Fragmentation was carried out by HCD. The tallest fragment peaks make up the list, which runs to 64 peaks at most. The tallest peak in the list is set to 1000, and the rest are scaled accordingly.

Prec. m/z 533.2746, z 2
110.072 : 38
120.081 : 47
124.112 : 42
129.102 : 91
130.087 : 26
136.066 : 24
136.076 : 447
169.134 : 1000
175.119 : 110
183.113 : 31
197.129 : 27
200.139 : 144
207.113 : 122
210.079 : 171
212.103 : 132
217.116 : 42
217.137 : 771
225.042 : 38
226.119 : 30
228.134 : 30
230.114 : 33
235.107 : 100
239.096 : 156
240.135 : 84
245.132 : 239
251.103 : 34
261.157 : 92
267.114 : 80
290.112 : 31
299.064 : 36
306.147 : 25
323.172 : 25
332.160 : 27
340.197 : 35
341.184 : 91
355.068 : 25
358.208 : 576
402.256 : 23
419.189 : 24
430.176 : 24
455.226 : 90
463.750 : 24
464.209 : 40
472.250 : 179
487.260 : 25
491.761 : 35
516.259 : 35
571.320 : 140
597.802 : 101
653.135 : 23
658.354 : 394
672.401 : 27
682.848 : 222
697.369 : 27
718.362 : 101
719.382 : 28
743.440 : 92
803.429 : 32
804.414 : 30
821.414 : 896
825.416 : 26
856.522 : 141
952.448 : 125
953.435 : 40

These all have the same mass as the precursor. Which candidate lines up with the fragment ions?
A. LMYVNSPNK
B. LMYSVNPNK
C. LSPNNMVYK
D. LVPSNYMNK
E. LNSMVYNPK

B, peptide LMYSVNPNK. b and y ions matched to peaks: 6 for A, 8 for B, 1 for C, 2 for D and 3 for E.

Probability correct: 0.99
Identified fragments:
821.414 y7+
217.137 a2+
358.208 y3+
136.076 imm Y
658.354 y6+
245.132 b2+
472.250 y4+
571.320 y5+
212.103 int(NP)
952.448 y8+
261.157 y2+
129.102 y1-H2O+
341.184 y3-NH3+
455.226 y4-NH3+
340.197 y3-H2O+
251.103 int(YS)
130.087 y1-NH3+